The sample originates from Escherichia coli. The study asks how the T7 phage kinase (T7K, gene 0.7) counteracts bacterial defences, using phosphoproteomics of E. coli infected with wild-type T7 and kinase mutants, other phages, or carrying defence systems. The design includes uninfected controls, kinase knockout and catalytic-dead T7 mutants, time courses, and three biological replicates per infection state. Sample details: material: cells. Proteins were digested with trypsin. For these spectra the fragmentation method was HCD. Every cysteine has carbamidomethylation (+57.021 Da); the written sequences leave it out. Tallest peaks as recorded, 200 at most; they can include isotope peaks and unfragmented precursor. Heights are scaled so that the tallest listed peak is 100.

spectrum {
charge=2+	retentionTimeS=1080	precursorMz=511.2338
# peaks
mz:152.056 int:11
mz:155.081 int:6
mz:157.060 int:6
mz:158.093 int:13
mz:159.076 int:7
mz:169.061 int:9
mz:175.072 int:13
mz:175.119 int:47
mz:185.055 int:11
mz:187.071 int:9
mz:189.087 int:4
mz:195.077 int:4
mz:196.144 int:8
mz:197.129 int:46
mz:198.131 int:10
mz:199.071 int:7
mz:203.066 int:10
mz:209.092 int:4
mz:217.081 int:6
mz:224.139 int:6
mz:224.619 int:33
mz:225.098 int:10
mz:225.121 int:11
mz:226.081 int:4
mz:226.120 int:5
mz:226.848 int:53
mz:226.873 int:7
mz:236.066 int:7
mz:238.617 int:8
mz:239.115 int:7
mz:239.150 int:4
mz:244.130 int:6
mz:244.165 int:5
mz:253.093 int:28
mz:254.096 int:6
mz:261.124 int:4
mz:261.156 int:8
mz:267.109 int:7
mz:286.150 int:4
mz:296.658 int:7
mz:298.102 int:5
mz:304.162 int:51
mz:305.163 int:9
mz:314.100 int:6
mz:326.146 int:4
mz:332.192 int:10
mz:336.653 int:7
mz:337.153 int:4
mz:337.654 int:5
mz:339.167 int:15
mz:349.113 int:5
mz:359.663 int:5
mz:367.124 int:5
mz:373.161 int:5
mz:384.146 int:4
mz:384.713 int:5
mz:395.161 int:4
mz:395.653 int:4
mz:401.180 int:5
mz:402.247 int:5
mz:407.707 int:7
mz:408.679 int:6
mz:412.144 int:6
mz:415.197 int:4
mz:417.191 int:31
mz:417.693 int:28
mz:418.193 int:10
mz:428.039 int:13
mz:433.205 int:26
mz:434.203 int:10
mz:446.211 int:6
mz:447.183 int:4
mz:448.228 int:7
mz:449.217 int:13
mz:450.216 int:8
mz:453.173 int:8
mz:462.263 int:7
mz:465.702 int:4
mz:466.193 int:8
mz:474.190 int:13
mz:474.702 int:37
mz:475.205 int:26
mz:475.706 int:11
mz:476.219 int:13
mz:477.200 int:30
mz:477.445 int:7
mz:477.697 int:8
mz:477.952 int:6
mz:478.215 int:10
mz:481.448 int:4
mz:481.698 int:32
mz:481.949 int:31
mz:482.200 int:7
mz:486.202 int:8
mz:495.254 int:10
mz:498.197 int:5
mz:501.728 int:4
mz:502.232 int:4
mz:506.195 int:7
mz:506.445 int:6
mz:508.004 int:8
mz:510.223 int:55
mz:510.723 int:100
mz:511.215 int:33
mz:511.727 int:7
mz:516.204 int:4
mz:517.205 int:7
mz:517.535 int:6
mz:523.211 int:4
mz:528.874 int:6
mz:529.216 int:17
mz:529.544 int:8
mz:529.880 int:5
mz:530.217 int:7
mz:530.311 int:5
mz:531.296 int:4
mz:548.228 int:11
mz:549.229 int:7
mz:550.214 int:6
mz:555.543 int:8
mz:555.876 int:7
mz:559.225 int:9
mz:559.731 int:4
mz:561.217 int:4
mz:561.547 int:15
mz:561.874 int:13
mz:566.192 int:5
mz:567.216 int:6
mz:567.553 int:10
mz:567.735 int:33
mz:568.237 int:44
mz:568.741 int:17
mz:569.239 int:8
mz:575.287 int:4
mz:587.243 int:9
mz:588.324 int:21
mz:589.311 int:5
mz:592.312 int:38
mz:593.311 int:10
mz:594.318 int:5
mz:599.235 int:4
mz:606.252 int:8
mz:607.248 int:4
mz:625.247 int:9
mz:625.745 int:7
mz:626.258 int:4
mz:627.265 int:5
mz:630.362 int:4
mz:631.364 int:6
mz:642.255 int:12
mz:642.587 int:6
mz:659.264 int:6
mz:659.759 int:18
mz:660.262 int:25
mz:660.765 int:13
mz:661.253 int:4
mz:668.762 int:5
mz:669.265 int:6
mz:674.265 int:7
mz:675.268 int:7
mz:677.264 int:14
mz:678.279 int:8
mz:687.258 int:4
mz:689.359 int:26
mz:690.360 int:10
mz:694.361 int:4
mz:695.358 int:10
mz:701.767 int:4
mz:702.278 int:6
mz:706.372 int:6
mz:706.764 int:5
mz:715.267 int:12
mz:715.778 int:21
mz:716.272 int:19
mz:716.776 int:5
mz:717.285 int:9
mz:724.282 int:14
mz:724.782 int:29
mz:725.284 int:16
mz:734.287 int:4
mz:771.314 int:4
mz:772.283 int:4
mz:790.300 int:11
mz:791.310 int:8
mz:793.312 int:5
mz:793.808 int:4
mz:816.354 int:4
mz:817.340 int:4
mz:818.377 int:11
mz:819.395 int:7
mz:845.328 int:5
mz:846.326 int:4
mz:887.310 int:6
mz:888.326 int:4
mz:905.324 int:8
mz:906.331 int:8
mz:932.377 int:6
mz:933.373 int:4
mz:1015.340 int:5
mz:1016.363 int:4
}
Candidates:
  EGENPYANK | probable
Bond coverage: 5 of 8
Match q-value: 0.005
Source protein: GTPase Der (der, P0A6P6)
Organism: Escherichia coli
Neutral mass: 1020.453 Da
Peak annotations: 159.076 [a2], 169.061 [b2-H2O], 187.071 [b2], 244.130 [y2-NH3], 261.156 [y2], 296.658 [y5++], 298.102 [b3-H2O], 332.192 [y3], 412.144 [b4-H2O], 495.254 [y4], 575.287 [y5-NH3], 592.312 [y5], 593.311 [y5 iso1], 594.318 [y5 iso2]